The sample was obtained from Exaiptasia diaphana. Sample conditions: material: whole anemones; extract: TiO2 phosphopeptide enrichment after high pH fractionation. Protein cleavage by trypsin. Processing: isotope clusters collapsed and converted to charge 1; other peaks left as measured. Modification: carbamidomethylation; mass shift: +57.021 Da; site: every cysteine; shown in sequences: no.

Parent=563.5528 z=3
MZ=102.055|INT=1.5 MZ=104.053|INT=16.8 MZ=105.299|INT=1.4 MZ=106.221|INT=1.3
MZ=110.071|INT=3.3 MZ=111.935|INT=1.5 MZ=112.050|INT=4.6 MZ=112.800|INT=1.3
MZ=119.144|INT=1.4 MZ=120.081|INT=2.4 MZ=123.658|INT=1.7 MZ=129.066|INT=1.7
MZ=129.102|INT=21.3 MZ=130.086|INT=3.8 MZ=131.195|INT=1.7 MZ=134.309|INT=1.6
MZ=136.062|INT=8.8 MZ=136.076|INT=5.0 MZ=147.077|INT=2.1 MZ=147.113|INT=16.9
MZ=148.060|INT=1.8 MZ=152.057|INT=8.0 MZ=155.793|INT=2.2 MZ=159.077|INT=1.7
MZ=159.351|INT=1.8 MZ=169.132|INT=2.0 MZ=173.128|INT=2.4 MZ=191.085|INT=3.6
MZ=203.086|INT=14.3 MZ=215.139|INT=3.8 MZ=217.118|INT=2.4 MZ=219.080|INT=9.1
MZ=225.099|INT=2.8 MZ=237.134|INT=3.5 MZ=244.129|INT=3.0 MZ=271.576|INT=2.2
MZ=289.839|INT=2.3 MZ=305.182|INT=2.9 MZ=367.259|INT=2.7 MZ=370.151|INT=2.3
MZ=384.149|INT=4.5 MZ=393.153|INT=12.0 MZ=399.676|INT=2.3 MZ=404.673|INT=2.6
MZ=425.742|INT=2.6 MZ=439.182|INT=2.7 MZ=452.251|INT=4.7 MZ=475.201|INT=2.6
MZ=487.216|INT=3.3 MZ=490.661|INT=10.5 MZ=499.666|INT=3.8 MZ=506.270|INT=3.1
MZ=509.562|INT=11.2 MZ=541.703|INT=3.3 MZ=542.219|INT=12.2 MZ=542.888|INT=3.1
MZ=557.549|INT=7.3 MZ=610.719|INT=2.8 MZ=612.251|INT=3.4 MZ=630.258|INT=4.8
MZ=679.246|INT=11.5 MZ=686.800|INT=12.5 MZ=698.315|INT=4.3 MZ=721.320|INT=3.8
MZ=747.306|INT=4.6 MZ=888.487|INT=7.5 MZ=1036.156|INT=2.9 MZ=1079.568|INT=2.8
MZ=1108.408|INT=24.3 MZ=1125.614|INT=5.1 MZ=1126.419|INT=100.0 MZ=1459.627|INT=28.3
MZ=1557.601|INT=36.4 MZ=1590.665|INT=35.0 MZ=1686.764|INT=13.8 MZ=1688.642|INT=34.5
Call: MSLHSHDS[Phospho]M[Oxidation]DFSAK, fairly high; MSLHS[Phospho]HDSM[Oxidation]DFSAK, very low
The site of the modification is ambiguous.
Elemental formula: C66H102N19O27PS2
Error: -0.3 ppm
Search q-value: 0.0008
Measured neutral mass: 1687.637 Da
Order taken from the database: S5-D7, S8-D10, S12-A13
Identified fragments for the first candidate: 147.113 (y1); 305.182 (y3); 452.251 (y4); 610.719 (y10^2); 679.246 (y11^2); 1557.601 (y13); 219.080 (b2); 404.673 (b7^2); 129.102 (y1-H2O); 130.086 (y1-NH3); 630.258 (y11-H3PO4^2); 686.800 (y12-H3PO4^2); 1459.627 (y13-H3PO4); 439.182 (b8-H3PO4^2); 191.085 (a2); 542.219 (parent-CH4SO^3); 557.549 (parent-H2O^3); 1688.642 (parent); 104.053 (M immonium); 110.071 (H immonium); 120.081 (F immonium)